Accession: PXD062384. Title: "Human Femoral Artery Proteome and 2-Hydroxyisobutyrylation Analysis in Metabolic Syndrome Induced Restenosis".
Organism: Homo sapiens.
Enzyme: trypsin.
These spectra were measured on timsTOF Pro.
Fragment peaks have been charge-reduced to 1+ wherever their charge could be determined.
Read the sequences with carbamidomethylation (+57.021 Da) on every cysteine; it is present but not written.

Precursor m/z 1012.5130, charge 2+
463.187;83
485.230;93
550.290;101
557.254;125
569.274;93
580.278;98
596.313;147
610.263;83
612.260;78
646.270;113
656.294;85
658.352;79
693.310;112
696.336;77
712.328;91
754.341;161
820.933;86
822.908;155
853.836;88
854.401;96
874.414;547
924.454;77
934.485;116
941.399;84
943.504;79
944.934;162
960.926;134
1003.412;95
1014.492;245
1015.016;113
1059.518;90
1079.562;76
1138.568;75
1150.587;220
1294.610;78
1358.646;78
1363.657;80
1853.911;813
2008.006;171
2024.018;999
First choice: unidentified